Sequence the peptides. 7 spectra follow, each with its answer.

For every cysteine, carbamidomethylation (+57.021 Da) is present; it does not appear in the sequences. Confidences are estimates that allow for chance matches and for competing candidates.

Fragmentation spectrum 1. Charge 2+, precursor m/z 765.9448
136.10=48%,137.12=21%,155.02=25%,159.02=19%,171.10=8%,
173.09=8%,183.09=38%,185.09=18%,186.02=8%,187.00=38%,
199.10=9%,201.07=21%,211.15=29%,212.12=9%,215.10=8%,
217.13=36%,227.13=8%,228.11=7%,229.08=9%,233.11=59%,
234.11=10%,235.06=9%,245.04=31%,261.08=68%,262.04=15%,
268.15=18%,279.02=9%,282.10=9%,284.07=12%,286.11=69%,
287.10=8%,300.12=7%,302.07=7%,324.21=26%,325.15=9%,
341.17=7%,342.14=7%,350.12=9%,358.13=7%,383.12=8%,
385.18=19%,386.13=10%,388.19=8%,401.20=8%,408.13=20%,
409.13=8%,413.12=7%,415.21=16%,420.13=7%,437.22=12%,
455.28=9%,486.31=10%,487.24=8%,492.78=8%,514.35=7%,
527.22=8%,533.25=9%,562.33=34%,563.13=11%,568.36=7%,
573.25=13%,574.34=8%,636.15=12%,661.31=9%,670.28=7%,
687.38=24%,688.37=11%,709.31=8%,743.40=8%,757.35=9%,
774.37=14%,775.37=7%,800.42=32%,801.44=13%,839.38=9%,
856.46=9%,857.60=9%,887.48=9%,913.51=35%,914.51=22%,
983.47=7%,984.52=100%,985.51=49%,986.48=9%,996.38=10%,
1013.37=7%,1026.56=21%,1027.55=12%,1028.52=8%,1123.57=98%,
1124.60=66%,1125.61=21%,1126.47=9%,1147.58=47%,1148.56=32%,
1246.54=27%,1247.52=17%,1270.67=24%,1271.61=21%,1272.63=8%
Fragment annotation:
- y1 +K[Label:13C(6)15N(2)], 155.02
- y2 +L, 268.15
- y3 +F, 415.21
- y4 +A, 486.31
- y5 +S, 573.25
- y6 +N, 687.38
- y7 +I, 800.42
- y8 +L, 913.51
- y9 +I, 1026.56
- y10 +P, 1123.57
- y10++, 562.33
- y11 +F, 1270.67
- b2 +YP, 261.08
- b3 +F, 408.13
- y6-NH3, 670.28
- b11-NH3, 1246.54
- a2, 233.11
- y6 isotope, 688.37
- y7 isotope, 801.44
- y8 isotope, 914.51
- y10 isotope, 1124.60
- b11-NH3 isotope, 1247.52
- y11 isotope, 1271.61
Proposed sequence: YPFPILINSAFLK[Label:13C(6)15N(2)] 99%

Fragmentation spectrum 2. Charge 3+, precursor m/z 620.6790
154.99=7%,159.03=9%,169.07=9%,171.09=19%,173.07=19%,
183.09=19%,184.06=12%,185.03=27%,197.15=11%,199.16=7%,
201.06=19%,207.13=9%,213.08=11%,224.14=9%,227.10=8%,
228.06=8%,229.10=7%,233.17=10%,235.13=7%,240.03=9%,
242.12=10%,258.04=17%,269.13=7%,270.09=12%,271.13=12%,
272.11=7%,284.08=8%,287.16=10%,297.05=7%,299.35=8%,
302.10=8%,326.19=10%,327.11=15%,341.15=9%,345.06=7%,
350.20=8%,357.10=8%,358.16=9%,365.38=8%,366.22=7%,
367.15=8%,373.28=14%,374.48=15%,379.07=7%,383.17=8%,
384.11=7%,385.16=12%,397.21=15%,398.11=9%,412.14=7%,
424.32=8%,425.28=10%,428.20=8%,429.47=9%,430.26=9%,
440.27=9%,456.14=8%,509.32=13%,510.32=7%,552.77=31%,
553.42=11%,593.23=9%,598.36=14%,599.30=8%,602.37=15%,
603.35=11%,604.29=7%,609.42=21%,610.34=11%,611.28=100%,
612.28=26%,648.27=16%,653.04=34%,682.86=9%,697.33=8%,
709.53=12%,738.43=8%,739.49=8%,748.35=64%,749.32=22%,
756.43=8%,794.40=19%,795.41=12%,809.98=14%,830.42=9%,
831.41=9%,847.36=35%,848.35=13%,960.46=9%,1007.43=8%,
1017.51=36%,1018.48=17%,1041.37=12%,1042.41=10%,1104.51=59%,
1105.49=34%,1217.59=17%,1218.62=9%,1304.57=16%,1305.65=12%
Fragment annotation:
- y1 +R[Label:13C(6)15N(4)], 185.03
- y3 +LS, 385.16
- y5 +PE, 611.28
- y6 +H, 748.35
- y7 +V, 847.36
- y7++, 424.32
- y8 +L, 960.46
- y9 +G, 1017.51
- y9++, 509.32
- y10 +S, 1104.51
- y10++, 552.77
- y11 +L, 1217.59
- y11++, 609.42
- y12 +S, 1304.57
- y12++, 653.04
- y13++ +L, 709.53
- y16++ +GSG, 809.98
- b3 +AGL, 242.12
- b9, 756.43
- y3-H2O, 367.15
- y5-H2O, 593.23
- a4, 271.13
- a5, 358.16
- y5 isotope, 612.28
- y6 isotope, 749.32
- y7 isotope, 848.35
- y9 isotope, 1018.48
- y10 isotope, 1105.49
- y11 isotope, 1218.62
- y12 isotope, 1305.65
Proposed sequence: AGLGSGLSLSGLVHPELSR[Label:13C(6)15N(4)] 99%

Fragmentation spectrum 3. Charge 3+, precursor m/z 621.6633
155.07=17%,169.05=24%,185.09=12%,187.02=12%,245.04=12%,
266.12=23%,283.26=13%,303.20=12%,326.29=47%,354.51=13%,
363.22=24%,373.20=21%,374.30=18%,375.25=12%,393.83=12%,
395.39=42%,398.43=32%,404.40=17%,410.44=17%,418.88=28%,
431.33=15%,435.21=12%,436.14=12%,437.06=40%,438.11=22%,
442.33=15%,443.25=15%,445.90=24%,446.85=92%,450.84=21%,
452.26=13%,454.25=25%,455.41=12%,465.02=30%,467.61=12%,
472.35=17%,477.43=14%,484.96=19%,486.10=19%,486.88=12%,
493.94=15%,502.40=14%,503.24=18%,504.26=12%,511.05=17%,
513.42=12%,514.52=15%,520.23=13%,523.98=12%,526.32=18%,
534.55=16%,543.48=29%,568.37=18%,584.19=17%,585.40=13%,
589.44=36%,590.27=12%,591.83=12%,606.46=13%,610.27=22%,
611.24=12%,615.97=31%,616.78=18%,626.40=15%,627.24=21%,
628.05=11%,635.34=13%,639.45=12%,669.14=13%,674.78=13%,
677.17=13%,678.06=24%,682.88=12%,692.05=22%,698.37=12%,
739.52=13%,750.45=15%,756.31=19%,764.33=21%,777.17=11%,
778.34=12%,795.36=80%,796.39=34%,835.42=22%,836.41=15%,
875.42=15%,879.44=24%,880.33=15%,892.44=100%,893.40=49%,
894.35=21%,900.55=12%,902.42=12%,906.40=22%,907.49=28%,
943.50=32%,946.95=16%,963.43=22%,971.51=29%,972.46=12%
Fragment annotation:
- y1 +K[Label:13C(6)15N(2)], 155.07
- y2 +Q, 283.26
- y4 +NE, 526.32
- y5 +T, 627.24
- y6 +A, 698.37
- y7 +P, 795.36
- y7++, 398.43
- y8 +P, 892.44
- y8++, 446.85
- y9 +A, 963.43
- b2 +R[Label:13C(6)15N(4)]K[Label:13C(6)15N(2)], 303.20
- b5 +PPA, 568.37
- b8 +M[Oxidation]GQ, 900.55
- b8++, 450.84
- b9 +A, 971.51
- parent-H2O+++, 615.97
- y7 isotope, 796.39
- y8 isotope, 893.40
- b9 isotope, 972.46
Proposed sequence: R[Label:13C(6)15N(4)]K[Label:13C(6)15N(2)]PPAM[Oxidation]GQAPPATNEQK[Label:13C(6)15N(2)] 99%

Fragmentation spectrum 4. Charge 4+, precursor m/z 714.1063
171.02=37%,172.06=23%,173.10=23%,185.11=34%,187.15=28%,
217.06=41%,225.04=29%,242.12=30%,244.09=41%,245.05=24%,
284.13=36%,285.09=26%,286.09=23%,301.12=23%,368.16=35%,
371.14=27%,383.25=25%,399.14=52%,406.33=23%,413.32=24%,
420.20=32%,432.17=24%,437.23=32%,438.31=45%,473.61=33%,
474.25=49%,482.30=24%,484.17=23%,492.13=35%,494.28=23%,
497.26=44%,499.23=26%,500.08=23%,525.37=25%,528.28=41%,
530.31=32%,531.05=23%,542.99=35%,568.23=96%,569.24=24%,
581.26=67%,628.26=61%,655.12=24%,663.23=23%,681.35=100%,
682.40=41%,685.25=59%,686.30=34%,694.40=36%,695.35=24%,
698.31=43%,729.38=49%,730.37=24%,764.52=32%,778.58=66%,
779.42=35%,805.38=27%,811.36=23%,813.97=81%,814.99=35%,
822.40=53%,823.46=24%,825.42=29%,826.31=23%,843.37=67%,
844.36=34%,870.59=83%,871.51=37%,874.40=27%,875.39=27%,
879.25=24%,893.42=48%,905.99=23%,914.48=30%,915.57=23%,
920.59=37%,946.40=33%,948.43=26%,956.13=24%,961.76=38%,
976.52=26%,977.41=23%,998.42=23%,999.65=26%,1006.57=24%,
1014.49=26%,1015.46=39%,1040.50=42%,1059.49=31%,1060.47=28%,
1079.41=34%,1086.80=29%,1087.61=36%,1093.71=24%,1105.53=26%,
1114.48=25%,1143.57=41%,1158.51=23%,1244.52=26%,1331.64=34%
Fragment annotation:
- y3 +NVK[Label:13C(6)15N(2)], 368.16
- y4 +E, 497.26
- y5 +M, 628.26
- y6 +T, 729.38
- y7 +N, 843.37
- y8 +A, 914.48
- y9 +T, 1015.46
- y10 +V, 1114.48
- y21++, 1143.57
- b4, 437.23
- b5 +M, 568.23
- b6 +L, 681.35
- b10, 1079.41
- b14++, 778.58
- b15++ +A, 813.97
- b16++ +L, 870.59
- y7-H2O, 825.42
- y9-NH3, 998.42
- b6-H2O, 663.23
- b9-H2O, 946.40
- b5 isotope, 569.24
- b6 isotope, 682.40
- y6 isotope, 730.37
- y7 isotope, 844.36
Proposed sequence: K[Label:13C(6)15N(2)]DGQMLPGEDEPLHALVTANTMENVK[Label:13C(6)15N(2)] 99%

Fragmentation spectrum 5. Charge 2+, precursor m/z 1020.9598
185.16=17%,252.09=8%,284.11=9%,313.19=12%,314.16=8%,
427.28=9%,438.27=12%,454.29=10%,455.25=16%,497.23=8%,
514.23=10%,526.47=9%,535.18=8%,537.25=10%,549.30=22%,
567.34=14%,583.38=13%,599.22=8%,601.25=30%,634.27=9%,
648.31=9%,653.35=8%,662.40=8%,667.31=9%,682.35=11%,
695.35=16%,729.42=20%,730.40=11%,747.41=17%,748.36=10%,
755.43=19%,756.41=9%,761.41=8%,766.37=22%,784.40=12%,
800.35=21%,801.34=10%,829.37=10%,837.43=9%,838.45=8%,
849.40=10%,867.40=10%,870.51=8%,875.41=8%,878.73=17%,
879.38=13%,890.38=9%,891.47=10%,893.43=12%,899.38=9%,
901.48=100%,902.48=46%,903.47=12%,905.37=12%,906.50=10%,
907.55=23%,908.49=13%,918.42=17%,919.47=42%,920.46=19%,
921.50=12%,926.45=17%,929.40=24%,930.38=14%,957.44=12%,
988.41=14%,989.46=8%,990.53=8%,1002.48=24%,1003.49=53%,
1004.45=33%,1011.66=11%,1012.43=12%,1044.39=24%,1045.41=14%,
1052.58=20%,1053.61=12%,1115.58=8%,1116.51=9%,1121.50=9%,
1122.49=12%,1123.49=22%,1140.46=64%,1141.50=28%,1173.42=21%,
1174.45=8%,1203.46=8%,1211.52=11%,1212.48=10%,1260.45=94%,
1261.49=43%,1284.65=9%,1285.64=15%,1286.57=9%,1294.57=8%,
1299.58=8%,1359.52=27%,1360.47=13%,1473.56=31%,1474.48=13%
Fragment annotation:
- y1 +R[Label:13C(6)15N(4)], 185.16
- y2 +Q, 313.19
- y3 +N, 427.28
- y4 +S, 514.23
- y5 +S, 601.25
- y6 +Q, 729.42
- y7 +A, 800.35
- y8 +E, 929.40
- y9 +D, 1044.39
- y10 +E, 1173.42
- y11 +S, 1260.45
- y12 +V, 1359.52
- y13 +N, 1473.56
- y17++, 907.55
- b7, 682.35
- b13-H2O, 1294.57
- y6 isotope, 730.40
- y7 isotope, 801.34
- y8 isotope, 930.38
- y9 isotope, 1045.41
- y10 isotope, 1174.45
- y11 isotope, 1261.49
- y12 isotope, 1360.47
- y13 isotope, 1474.48
Proposed sequence: LNGPGENVSEDEAQSSNQR[Label:13C(6)15N(4)] 99%

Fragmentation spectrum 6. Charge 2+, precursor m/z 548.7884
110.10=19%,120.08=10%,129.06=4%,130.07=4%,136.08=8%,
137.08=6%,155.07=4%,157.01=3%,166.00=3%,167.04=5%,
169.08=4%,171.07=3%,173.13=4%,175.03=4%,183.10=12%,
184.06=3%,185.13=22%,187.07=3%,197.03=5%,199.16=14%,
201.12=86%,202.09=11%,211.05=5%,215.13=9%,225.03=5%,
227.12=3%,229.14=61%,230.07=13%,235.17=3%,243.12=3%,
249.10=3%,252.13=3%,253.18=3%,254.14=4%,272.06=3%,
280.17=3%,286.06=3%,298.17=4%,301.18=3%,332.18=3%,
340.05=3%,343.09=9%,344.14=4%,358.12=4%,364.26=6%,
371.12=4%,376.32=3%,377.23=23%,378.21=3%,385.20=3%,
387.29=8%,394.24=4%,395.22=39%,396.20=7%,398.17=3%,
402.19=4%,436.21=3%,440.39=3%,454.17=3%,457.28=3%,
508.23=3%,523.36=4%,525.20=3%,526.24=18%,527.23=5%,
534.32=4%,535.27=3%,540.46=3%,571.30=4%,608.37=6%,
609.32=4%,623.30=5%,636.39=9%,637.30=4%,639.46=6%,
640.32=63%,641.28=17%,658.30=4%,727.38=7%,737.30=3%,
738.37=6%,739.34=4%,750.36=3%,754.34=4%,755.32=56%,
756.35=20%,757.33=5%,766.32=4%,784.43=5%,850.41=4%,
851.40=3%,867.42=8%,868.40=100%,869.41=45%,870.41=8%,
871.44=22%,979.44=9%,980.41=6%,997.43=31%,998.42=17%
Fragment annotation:
- y1 +R[Label:13C(6)15N(4)], 185.13
- y2 +L, 298.17
- y3 +P, 395.22
- y4 +M, 526.24
- y5 +N, 640.32
- y6 +D, 755.32
- y7 +L, 868.40
- y8 +E, 997.43
- b2 +VE, 229.14
- b4 +LD, 457.28
- b5 +N, 571.30
- y1-H2O, 167.04
- y2-H2O, 280.17
- y3-H2O, 377.23
- y5-NH3, 623.30
- y6-H2O, 737.30
- y7-H2O, 850.41
- y8-H2O, 979.44
- b2-H2O, 211.05
- a2, 201.12
- y3 isotope, 396.20
- y4 isotope, 527.23
- y5 isotope, 641.28
- y6 isotope, 756.35
- y7 isotope, 869.41
- y8 isotope, 998.42
Proposed sequence: VELDNMPLR[Label:13C(6)15N(4)] 99%

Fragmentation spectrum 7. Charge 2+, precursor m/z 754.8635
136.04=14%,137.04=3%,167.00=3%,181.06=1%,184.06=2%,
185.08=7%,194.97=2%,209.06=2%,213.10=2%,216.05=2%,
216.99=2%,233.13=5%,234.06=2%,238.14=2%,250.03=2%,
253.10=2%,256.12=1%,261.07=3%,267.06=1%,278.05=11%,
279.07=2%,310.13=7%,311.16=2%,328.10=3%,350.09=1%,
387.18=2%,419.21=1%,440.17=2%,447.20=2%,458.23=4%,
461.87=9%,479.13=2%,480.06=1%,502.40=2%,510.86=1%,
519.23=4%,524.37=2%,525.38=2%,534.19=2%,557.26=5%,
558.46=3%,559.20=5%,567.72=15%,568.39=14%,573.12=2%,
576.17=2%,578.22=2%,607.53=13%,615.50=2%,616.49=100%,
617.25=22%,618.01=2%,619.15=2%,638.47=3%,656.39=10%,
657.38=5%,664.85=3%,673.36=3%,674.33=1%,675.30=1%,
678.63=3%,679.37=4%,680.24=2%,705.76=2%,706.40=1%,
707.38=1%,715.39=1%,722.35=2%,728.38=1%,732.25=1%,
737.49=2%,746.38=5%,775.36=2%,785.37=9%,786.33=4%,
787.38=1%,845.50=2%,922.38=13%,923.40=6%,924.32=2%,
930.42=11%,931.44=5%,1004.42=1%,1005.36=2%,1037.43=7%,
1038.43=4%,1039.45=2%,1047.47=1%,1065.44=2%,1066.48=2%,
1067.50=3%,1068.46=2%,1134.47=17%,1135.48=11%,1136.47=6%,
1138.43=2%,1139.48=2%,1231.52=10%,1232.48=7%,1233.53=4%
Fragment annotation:
- y1 +R[Label:13C(6)15N(4)], 185.08
- y4 +AMA, 458.23
- y5 +V, 557.26
- y6 +V, 656.39
- y7 +E, 785.37
- y8 +H, 922.38
- y8++, 461.87
- y9 +D, 1037.43
- y9++, 519.23
- y10 +P, 1134.47
- y10++, 567.72
- y11 +P, 1231.52
- y11++, 616.49
- y12++ +N, 673.36
- b2 +YN, 278.05
- y1-H2O, 167.00
- y11-H2O++, 607.53
- b2-NH3, 261.07
- a2, 250.03
- a5, 559.20
- y6 isotope, 657.38
- y7 isotope, 786.33
- y8 isotope, 923.40
- y9 isotope, 1038.43
- y10 isotope, 1135.48
- y11 isotope, 1232.48
Proposed sequence: YNPPDHEVVAMAR[Label:13C(6)15N(4)] 99%

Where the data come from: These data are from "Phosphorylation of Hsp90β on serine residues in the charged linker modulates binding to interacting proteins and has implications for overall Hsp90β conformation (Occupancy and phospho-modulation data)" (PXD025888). Derived from Homo sapiens. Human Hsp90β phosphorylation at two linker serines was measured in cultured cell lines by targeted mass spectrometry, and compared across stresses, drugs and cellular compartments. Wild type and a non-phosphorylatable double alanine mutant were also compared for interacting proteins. Source instrument: Orbitrap Fusion. Fragment m/z values are accurate only to about 0.5.